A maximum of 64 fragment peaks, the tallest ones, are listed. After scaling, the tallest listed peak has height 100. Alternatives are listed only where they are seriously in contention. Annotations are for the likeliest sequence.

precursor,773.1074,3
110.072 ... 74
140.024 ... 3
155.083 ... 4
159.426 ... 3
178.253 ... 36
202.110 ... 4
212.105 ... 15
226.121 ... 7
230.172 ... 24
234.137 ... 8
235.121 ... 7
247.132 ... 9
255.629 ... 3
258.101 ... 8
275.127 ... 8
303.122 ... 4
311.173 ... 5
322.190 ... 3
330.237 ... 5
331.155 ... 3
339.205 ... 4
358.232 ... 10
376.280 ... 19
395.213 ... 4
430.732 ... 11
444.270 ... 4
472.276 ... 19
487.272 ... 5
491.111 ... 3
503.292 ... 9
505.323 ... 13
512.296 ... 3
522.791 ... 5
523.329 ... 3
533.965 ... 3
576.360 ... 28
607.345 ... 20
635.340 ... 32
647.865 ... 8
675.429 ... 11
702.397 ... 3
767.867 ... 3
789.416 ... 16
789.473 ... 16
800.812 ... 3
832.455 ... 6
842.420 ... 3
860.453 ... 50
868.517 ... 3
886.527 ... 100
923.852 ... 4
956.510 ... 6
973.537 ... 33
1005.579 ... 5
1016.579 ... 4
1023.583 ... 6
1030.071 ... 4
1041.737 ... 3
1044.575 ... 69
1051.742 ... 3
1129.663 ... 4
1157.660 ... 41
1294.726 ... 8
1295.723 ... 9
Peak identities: 376.280 -> y(1), 505.323 -> y(2), 576.360 -> y(3), 675.429 -> y(4), 789.473 -> y(5), 886.527 -> y(6), 1023.583 -> y(7), 512.296 -> y(7) 2+, 358.232 -> b(1), 472.276 -> b(2), 635.340 -> b(3), 789.416 -> b(5), 860.453 -> b(6), 973.537 -> b(7), 1044.575 -> b(8), 1157.660 -> b(9), 1294.726 -> b(10), 647.865 -> b(10) 2+, 868.517 -> y(6)-H2O, 1005.579 -> y(7)-H2O, 503.292 -> y(7)-H2O 2+, 956.510 -> b(7)-NH3, 330.237 -> a(1), 607.345 -> a(3), 832.455 -> a(6), 1016.579 -> a(8), 1129.663 -> a(9), 155.083 -> internal PG, 212.105 -> internal PN, 226.121 -> internal PGA, 235.121 -> internal HP, 247.132 -> internal HH-CO, 275.127 -> internal HH, 311.173 -> internal PNV, 322.190 -> internal AIH, 339.205 -> internal PGAI, 523.329 -> internal PGAIAI, 110.072 -> imm. H, 230.172 -> whole tag, 1295.723 -> b(10) isotope
Match: [TMT6plex]-QNYPGAIAIHHPNVAEK[TMT6plex], confident
Modifications: a TMT 6/10/11-plex tag on the N-terminus and a TMT 6/10/11-plex tag on K17
Chemical formula: C99[13C]8H167N27[15N]2O28
Calculated monoisotopic mass: 2316.2744 Da
Error: +11.2 ppm
Protein match: Protease 1 (P15636)
Protein positions: 344-360
Species: Achromobacter lyticus
Order not shown by the fragments: P4-G5

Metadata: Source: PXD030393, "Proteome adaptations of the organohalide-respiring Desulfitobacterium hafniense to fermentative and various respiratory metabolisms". Sample species: Desulfitobacterium hafniense DCB-2. Conditions of this sample: strain: DCB-2; material: cells; extract: OFF-Gel peptide fraction; fraction: 10. Protease used: trypsin. The mass spectrometer used was Orbitrap Fusion Lumos, with HCD as the fragmentation method.